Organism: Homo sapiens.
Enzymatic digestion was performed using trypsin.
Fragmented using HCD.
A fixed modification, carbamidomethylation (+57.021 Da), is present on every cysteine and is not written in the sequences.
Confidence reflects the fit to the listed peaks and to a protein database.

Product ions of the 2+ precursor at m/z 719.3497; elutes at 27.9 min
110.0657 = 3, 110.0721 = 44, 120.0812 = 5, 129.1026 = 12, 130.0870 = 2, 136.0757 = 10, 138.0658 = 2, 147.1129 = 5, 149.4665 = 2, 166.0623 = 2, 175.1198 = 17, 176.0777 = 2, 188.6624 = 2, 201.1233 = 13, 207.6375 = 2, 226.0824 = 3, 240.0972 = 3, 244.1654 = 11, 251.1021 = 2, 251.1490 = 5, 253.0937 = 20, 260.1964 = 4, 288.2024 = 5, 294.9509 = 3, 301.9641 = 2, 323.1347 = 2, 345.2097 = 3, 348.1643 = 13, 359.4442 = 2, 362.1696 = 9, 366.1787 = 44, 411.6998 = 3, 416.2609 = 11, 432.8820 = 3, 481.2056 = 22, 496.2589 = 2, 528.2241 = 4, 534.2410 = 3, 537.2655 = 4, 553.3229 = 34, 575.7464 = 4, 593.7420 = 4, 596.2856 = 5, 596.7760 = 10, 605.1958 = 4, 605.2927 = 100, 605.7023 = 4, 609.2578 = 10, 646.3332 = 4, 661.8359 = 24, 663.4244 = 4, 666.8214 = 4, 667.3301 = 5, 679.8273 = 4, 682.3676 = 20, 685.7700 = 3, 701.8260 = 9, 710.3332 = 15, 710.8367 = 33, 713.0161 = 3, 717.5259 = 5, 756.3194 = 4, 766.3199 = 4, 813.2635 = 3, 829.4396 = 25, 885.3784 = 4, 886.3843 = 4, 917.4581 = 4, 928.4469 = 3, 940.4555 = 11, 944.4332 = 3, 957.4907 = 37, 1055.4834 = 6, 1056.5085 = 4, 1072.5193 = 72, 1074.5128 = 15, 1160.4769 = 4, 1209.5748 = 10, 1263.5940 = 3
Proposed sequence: DLHDQFQ[Deamidated]HQLR (0.99)
Mods: deamidation on Q7
Formula: C62H92N20O20
Error: +3.6 ppm
Order not fixed by the main ion series: none
Ions assigned: 605.2927 -> y9++; 1072.5193 -> y8+; 366.1787 -> b3+; 110.0721 -> imm. H; 957.4907 -> y7+; 553.3229 -> y4+; 710.8367 -> prec-NH3++; 829.4396 -> y6+; 661.8359 -> y10++; 481.2056 -> b4+; 682.3676 -> y5+; 253.0937 -> int HD; 175.1198 -> y1+; 710.3332 -> prec-H2O++; 201.1233 -> a2+; 348.1643 -> b3-H2O+; 940.4555 -> y7-NH3+; 416.2609 -> y3+; 609.2578 -> b5+; 1209.5748 -> y9+; 596.7760 -> y9-NH3++; 1055.4834 -> y8-NH3+; 120.0812 -> imm. F; 288.2024 -> y2+; 596.2856 -> y9-H2O++; 251.1490 -> int LH; 886.3843 -> b7+ iso1; 885.3784 -> b7+; 756.3194 -> b6+; 528.2241 -> int HDQF; 575.7464 -> b9++; 1263.5940 -> b10+